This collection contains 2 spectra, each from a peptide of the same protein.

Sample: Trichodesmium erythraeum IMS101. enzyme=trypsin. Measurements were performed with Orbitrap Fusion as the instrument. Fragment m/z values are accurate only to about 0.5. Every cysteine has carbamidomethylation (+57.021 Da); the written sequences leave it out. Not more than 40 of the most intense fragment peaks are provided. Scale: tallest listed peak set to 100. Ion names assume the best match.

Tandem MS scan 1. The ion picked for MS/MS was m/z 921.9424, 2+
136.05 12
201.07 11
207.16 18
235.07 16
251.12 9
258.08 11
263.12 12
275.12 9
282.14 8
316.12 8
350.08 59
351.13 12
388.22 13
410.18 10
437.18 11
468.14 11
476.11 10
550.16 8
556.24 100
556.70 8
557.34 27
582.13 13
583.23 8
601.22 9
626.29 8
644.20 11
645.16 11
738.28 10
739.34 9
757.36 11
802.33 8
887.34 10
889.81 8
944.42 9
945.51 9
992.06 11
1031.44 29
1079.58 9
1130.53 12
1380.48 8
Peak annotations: y5 = 556.24; b3 = 350.08; y10 = 1031.44; a2 = 207.16; b2 = 235.07; y3 = 388.22; y11 = 1130.53; b3 13C = 351.13; Y immonium = 136.05; y2-NH3 = 258.08; y8 = 887.34; y14-H2O++ = 738.28; y2 = 275.12; y9 = 944.42; b5 = 550.16; y13 = 1380.48; y11-H2O++ = 556.70
Proposed peptide: SFDISYVSGDTDPAIQK
P(correct): 99%
Alternative assignments: -

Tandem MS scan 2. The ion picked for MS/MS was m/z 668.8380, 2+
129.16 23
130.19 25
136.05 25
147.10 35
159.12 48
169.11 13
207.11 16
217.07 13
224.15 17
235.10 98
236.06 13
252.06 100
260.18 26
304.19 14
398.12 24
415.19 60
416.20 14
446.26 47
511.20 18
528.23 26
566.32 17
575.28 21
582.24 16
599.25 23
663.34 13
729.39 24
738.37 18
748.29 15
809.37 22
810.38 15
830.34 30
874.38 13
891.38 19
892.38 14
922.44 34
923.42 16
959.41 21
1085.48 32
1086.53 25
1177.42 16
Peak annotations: b2 = 252.06; b2-NH3 = 235.10; b3 = 415.19; W immonium = 159.12; y3 = 446.26; y1 = 147.10; y7 = 922.44; y8 = 1085.48; y2 = 260.18; b4 = 528.23; y8 13C = 1086.53; Y immonium = 136.05; b3-NH3 = 398.12; b5 = 599.25; y1-H2O = 129.16; y6 = 809.37; y4 = 575.28; b7 = 891.38; b4-NH3 = 511.20; y5 = 738.37; a2 = 224.15; y7 13C = 923.42; b5-NH3 = 582.24; y6 13C = 810.38; b3 13C = 416.20; b7-NH3 = 874.38
Proposed peptide: NHYLAYEWLK
P(correct): 99%
Alternative assignments: -

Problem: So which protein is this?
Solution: Glycine amidinotransferase (Tery_3130, Q10ZR4).

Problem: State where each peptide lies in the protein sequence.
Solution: SFDISYVSGDTDPAIQK (174-190), NHYLAYEWLK (227-236).

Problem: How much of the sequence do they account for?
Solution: Coverage: 27 of 379 residues, 7%.